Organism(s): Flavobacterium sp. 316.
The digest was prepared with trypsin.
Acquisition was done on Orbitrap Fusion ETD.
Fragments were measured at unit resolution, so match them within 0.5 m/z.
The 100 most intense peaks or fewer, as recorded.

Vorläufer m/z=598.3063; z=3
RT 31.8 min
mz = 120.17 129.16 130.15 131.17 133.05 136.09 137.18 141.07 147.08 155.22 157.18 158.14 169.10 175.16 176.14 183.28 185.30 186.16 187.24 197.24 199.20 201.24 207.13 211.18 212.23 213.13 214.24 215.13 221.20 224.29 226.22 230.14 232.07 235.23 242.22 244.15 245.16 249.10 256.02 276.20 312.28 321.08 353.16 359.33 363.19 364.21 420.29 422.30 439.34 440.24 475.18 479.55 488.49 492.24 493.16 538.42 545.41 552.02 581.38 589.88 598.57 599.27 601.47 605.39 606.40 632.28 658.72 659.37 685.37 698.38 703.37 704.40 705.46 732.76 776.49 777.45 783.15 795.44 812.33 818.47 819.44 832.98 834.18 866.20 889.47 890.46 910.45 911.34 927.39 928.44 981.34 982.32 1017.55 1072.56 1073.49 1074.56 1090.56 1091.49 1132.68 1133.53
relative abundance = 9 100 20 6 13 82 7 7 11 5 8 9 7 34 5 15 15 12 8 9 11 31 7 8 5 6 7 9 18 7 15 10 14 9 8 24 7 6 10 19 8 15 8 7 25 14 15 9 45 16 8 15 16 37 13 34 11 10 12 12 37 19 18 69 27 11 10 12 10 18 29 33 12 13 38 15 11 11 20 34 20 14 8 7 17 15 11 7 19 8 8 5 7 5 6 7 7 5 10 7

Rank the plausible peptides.
KLC[+57.0215]C[+57.0215]VDKANVLETSR
Posterior probability: 0.99

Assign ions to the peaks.
157.18 → y1-18
158.14 → y1-17
175.16 → y1
214.24 → a2
224.29 → b2-18
242.22 → b2
244.15 → y2-18
363.19 → y3
475.18 → y4-17
488.49 → b8^2
492.24 → y4
493.16 → y4 M+1
545.41 → b9^2
605.39 → y5
606.40 → y5 M+1
704.40 → y6
705.46 → y6 M+1
776.49 → y13^2
818.47 → y7
819.44 → y7 M+1
832.98 → y14^2
889.47 → y8
1017.55 → y9
1072.56 → b9-17
1132.68 → y10
1133.53 → y10 M+1

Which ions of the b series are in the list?
b2, b8 and b9.

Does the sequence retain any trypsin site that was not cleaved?
2 in total, after K1 and K7.